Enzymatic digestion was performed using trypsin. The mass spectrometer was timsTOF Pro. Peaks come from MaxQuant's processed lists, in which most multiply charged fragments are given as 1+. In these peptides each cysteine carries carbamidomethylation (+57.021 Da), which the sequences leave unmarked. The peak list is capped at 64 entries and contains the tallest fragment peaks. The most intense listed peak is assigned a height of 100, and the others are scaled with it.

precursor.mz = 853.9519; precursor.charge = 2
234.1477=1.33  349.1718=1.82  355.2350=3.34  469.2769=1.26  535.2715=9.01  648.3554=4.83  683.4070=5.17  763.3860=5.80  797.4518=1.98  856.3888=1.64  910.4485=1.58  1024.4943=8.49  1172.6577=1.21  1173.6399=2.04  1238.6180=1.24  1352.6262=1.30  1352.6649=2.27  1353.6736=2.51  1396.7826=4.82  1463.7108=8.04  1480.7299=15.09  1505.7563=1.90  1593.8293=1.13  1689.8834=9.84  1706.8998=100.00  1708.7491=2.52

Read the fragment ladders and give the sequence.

The precursor ion (m/z 853.9519, charge 2+) has a neutral mass of 1705.889 Da.

In the y series, reading runs from the C-terminus and begins at water plus a proton (19.018):
y2 234.1477: +215.1299 = a mass that would fit K + S
y3 349.1718: +115.0241 = D
y5 535.2715: +186.0997 = a mass that would fit S + V
y6 648.3554: +113.0839 = L/I
y7 763.3860: +115.0306 = D
y8 910.4485: +147.0625 = F
y9 1024.4943: +114.0458 = N
y? 1238.6180: +214.1237 = a mass that would fit L/I + T
y? 1352.6649: +114.0469 = N
y? 1480.7299: +128.0650 = Q
y? 1593.8293: +113.0994 = L/I
Beyond the last y ion, up to the whole peptide (MH+): 113.07 = L/I

b fragments, read from the N-terminus, starting with one proton (1.007):
b? 355.2350: +354.2277 = a gap, not read here
b? 469.2769: +114.0419 = N
b? 683.4070: +214.1301 = a mass that would fit L/I + T
b? 797.4518: +114.0448 = N

Combined: LLQN<214.1301>NFDL<186.0997>D<215.1299>. These steps give only the mass of each gap. L stands for leucine or isoleucine, which have the same mass.

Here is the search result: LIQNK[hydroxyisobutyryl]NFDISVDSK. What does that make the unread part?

214.1301 Da is K[hydroxyisobutyryl], whose residues add up to 214.132.
186.0997 Da is SV, whose residues add up to 186.100.
215.1299 Da is SK, whose residues add up to 215.127.
The peptide's calculated mass is 1705.889 Da.

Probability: 0.90
Explained peaks:
  1706.8998 prec
  1480.7299 y12
  535.2715 y5
  1024.4943 y9
  1463.7108 y12-NH3
  763.3860 y7
  683.4070 b5
  648.3554 y6
  355.2350 b3
  1353.6736 y11+i
  1352.6649 y11
  797.4518 b6
  349.1718 y3
  910.4485 y8
  234.1477 y2
  469.2769 b4
  1238.6180 y10
  1593.8293 y13